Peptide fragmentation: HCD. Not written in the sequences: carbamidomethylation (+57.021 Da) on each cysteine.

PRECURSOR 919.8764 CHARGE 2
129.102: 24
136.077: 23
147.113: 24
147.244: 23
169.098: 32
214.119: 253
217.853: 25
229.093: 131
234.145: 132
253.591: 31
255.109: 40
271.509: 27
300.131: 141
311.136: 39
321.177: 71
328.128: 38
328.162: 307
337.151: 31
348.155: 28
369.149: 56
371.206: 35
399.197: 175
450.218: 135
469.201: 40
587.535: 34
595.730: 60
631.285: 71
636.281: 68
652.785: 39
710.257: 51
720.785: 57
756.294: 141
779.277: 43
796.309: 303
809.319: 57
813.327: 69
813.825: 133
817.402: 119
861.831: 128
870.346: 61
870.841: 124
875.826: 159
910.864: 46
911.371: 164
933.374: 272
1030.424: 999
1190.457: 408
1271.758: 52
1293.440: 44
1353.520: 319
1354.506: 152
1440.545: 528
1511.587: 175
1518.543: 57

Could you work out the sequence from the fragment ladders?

The uncharged mass of the precursor at m/z 919.8764 (2+) is 1837.738 Da.

Take water plus a proton (19.018) as the start and read the y series from the C-terminus:
y1 147.113: +128.095 = K
y2 234.145: +87.032 = S
y3 321.177: +87.032 = S
y4 450.218: +129.041 = E
y(n) 636.281: +186.063 = a gap that may be W, or A + D, or E + G (this step gives no order)
y(n) 796.309: +160.028 = C(+57.02)
y(n) 933.374: +137.065 = H
y(n) 1030.424: +97.050 = P
y(n) 1190.457: +160.033 = C(+57.02)
y(n) 1353.520: +163.063 = Y
y(n) 1440.545: +87.025 = S
y(n) 1511.587: +71.042 = A
Mass difference, last y ion to MH+: 327.16 = a stretch of undetermined residues

b-ion ladder, read starting at the N-terminus, from a single proton (1.007):
b2 214.119: +213.112 = a gap that may be G + R, or N + V (this step gives no order)
b3 328.162: +114.043 = N
b4 399.197: +71.035 = A
b(n) 809.319: +410.122 = a stretch of undetermined residues

These singly charged ions give only part of the sequence: {213.112}NASYCPHC{186.063}ESSK.

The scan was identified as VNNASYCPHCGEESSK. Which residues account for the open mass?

213.112 = VN (calculated 213.111)
186.063 = GE (calculated 186.064)
Peptide mass: 1837.736 Da (calculated).

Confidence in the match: 0.99
Fragment ions: y1-H2O+ (129.102) | immonium Y (136.077) | y1+ (147.113) | b2+ (214.119) | int(NN) (229.093) | y2+ (234.145) | int(NNA) (300.131) | b3-NH3+ (311.136) | y3+ (321.177) | b3+ (328.162) | a4+ (371.206) | b4+ (399.197) | y4+ (450.218) | b5-NH3+ (469.201) | y10++ (595.730) | b6-H2O+ (631.285) | y6+ (636.281) | int(PHCGEE) (710.257) | y12++ (720.785) | y13++ (756.294) | y7-NH3+ (779.277) | y7+ (796.309) | b7+ (809.319) | y14++ (813.327) | y14++ iso1 (813.825) | y15-NH3++ (861.831) | y15++ (870.346) | y15++ iso1 (870.841) | parent-H2O++ (910.864) | parent-NH3++ (911.371) | y8+ (933.374) | y9+ (1030.424) | y10+ (1190.457) | y11+ (1353.520) | y12+ (1440.545) | y13+ (1511.587)